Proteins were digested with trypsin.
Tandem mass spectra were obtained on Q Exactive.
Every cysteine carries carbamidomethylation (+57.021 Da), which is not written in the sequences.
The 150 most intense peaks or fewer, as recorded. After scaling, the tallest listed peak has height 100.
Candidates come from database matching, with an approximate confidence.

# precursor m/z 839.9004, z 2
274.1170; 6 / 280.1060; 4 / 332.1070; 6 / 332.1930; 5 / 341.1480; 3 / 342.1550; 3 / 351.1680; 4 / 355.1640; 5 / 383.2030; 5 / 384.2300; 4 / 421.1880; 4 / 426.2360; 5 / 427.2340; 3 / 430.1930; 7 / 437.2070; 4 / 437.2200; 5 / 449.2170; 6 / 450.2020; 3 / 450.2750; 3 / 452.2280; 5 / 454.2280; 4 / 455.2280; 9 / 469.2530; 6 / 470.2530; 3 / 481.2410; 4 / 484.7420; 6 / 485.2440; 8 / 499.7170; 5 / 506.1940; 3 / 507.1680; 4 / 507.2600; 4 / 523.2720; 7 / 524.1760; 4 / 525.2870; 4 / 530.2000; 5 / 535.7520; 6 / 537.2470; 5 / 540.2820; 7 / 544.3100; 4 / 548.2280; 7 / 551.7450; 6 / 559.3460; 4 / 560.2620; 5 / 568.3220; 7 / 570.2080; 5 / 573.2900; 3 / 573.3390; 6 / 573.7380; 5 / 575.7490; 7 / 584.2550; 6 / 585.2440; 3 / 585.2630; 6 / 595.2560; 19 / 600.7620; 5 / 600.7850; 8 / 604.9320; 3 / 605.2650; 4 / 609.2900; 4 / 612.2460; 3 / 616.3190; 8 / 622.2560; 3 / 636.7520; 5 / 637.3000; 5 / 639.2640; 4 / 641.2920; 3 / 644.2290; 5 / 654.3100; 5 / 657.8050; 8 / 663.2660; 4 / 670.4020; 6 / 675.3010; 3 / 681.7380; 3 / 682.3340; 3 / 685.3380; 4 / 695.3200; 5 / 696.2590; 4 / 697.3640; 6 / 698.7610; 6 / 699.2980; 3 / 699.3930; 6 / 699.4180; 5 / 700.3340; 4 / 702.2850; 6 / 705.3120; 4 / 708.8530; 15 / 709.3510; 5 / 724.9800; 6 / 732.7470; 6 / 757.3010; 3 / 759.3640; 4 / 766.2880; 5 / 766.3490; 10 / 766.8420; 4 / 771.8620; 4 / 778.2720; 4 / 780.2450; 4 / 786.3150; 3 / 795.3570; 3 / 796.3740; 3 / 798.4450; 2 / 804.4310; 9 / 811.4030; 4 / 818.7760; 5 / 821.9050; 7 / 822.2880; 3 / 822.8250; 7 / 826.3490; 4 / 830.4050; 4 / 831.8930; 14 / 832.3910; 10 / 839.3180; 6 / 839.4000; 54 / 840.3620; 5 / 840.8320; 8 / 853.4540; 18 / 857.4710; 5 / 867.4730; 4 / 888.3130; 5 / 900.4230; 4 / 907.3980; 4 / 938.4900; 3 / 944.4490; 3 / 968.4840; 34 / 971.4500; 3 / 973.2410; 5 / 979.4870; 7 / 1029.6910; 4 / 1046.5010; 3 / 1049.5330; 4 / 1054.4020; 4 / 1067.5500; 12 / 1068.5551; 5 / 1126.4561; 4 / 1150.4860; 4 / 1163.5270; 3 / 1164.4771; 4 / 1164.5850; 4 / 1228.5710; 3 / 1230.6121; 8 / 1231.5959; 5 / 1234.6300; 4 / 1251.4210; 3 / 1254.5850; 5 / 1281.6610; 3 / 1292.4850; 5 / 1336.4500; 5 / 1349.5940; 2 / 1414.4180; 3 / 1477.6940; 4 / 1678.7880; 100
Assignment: FN[Deamidated]WYVDGVEVHNAK (strong); else FNWYVDGVEVHNAK with an M+1 precursor (very weak)
Deamidation and a 13C precursor both add about 1 Da.
PTMs: deamidation on N2
Formula: C78H107N19O23
Monoisotopic mass: 1677.7787 Da
Intensity explained: 29%
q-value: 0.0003
Residues whose order the peaks leave open: F1-N2, G7-V8, N12-K14
Fragment assignments under the best match:
mz,ion
332.19,y3
469.25,y4
568.32,y5
697.36,y6
853.45,y8
427.23,y8^2+
968.48,y9
484.74,y9^2+
1067.55,y10
1230.61,y11
708.85,y12^2+
612.25,b4
826.35,b6
452.23,y4-NH3
1049.53,y10-H2O
700.33,y12-NH3^2+
421.19,a3
584.26,a4
1678.79,precursor
449.22,internal WYV
470.25,y4 isotope
709.35,y12^2+ isotope
1068.56,y10 isotope